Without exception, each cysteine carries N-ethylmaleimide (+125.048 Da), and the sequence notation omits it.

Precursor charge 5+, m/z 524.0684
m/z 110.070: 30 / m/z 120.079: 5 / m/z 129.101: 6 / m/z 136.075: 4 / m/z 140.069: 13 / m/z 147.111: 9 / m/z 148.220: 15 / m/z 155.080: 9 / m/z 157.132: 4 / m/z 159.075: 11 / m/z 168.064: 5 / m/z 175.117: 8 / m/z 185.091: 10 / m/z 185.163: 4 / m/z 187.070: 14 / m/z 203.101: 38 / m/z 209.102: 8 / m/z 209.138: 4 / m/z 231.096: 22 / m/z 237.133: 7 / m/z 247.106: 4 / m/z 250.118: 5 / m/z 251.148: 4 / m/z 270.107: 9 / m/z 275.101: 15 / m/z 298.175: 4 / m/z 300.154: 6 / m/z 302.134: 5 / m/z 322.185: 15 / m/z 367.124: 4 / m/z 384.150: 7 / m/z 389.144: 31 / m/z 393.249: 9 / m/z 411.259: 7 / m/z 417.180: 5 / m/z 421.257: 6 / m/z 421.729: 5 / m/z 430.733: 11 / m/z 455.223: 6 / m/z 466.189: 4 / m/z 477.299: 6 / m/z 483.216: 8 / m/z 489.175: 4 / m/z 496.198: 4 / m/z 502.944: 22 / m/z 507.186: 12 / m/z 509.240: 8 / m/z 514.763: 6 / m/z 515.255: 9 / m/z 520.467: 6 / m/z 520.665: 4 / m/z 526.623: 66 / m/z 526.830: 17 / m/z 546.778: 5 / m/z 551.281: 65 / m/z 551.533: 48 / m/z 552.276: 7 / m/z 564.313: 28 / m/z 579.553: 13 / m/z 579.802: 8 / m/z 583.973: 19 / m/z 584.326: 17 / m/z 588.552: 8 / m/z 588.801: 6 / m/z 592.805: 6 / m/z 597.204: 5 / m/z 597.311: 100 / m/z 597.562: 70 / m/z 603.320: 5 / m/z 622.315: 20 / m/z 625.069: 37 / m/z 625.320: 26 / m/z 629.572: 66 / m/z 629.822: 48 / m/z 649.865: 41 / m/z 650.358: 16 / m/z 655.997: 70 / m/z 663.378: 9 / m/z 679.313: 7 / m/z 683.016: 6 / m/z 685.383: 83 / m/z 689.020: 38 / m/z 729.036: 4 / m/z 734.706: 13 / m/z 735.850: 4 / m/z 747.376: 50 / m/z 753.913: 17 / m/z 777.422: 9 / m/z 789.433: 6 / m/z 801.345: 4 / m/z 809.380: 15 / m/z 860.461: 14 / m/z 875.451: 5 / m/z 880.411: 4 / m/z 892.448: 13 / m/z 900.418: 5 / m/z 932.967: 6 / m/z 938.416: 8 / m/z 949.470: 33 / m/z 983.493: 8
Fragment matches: y1 175.117; y8^2 477.299; y9^2 526.830; y11^2 649.865; y12^2 685.383; y13^2 753.913; y13^3 502.944; y14^2 789.433; y14^3 526.623; y16^2 875.451; y16^3 583.973; y17^2 932.967; y17^3 622.315; y18^2 983.493; y18^3 655.997; y19^3 689.020; y20^3 734.706; b2 231.096; b3 302.134; b5 552.276; a2 203.101; p-H2O^5 520.467; p-NH3^5 520.665; int. ALH 322.185; int. AMDV 417.180; int. ALHV 421.257; imm H 110.070
Assignment: TEALHVTDGDAHAMDVAVLERPLR (very strong)
Mods: none
Monoisotopic mass: 2615.3126 Da
Error: -2.7 ppm
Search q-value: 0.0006
Observed mass: 2615.306 Da
Order not fixed by the main ion series: T1-E2, G9-D10, M14-D15, A17-L23

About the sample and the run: The study's record names Yarrowia lipolytica and Rhodotorula toruloides. Sample conditions: strain: IFO0880; material: cells; method: label-free data-dependent acquisition, Orbitrap Fusion Lumos. The digesting enzyme was trypsin. Frag. method: HCD.